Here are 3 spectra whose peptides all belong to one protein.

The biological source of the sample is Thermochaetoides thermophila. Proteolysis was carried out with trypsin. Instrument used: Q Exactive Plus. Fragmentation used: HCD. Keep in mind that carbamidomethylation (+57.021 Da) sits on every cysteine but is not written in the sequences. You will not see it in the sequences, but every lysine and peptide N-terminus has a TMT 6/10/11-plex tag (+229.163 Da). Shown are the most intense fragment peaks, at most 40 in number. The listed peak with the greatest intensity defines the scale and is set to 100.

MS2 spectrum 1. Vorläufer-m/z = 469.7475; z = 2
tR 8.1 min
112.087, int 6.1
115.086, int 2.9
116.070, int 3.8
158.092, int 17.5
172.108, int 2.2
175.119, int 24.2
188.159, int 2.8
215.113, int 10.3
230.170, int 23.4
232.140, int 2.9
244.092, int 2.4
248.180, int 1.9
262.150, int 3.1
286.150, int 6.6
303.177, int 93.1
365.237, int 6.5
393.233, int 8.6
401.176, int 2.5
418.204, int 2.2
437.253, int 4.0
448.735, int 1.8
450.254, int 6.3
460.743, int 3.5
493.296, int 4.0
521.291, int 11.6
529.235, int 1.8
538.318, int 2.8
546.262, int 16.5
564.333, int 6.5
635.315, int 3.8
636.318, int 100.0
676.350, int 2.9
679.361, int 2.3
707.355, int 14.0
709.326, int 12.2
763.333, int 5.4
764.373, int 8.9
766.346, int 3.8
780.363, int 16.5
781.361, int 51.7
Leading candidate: YGADAGR, confident, 99%
What each peak is: {"636.318": "b(4)", "303.177": "y(3)", "175.119": "y(1)", "230.170": "intact tag", "158.092": "y(1)-NH3", "546.262": "y(6)", "707.355": "b(5)", "521.291": "b(3)", "215.113": "y(2)-NH3", "764.373": "b(6)", "393.233": "b(1)", "286.150": "y(3)-NH3", "365.237": "a(1)", "450.254": "b(2)", "112.087": "Imm-R-NH3", "493.296": "a(3)", "460.743": "precursor-H2O++", "232.140": "y(2)", "401.176": "y(4)-NH3", "244.092": "int(GAD)", "679.361": "a(5)", "418.204": "y(4)", "529.235": "y(6)-NH3"}

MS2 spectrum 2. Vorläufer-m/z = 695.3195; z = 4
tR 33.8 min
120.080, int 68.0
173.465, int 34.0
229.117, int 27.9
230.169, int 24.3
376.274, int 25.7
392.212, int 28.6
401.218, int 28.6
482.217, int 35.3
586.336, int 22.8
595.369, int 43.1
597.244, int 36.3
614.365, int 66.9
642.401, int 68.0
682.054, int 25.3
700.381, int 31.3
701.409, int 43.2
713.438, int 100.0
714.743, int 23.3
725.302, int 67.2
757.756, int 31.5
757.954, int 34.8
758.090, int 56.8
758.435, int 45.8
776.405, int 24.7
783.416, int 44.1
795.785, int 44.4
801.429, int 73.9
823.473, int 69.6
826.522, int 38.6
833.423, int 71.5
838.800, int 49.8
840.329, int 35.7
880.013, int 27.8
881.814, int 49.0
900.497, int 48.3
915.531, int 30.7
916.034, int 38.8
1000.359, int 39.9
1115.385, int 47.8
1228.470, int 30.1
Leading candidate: VQENTVVEFFQLDCDGADCFR, confident, 99%
What each peak is: {"801.429": "b(5)", "120.080": "Imm-F", "725.302": "y(6)", "900.497": "b(6)", "1115.385": "y(9)", "783.416": "b(5)-H2O", "1000.359": "y(8)", "597.244": "y(4)", "840.329": "y(7)", "482.217": "y(3)", "700.381": "b(4)", "1228.470": "y(10)", "230.169": "intact tag", "586.336": "b(3)"}

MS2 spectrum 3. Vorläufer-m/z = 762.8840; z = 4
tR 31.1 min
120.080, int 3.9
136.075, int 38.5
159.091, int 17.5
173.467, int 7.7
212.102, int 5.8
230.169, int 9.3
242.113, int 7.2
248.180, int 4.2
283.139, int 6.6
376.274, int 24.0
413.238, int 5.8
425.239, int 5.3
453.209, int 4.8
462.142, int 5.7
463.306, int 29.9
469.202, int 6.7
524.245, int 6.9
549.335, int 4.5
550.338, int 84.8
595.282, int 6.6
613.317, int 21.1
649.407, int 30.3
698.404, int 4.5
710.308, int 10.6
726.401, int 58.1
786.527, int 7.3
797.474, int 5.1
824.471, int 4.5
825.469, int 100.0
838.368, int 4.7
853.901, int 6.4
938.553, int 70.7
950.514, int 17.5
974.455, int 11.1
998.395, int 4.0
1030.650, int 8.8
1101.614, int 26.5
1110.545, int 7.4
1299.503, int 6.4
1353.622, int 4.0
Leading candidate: YGYIVIYPGSPNAADQCWDVSSK, confident, 99%
What each peak is: {"825.469": "b(5)", "550.338": "y(3)", "938.553": "b(6)", "726.401": "b(4)", "136.075": "Imm-Y", "649.407": "y(4)", "463.306": "y(2)", "1101.614": "b(7)", "376.274": "y(1)", "613.317": "b(3)", "950.514": "y(6)", "159.091": "Imm-W", "974.455": "y(16)++", "230.169": "intact tag", "1110.545": "y(7)", "242.113": "int(PGS)", "524.245": "int(PGSPNA)", "469.202": "int(PNAAD)", "283.139": "int(PNA)", "853.901": "y(13)++", "212.102": "int(PN)", "462.142": "int(CWD)", "797.474": "a(5)", "453.209": "int(PGSPN)", "698.404": "a(4)", "1353.622": "y(9)"}

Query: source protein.
Carboxylic ester hydrolase (CTHT_0019650, G0S349, Chaetomium thermophilum).

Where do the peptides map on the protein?
YGYIVIYPGSPNAADQCWDVSSK (78-100), YGADAGR (125-131), VQENTVVEFFQLDCDGADCFR (284-304).

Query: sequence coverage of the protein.
They account for 51 of the protein's 395 residues (13%).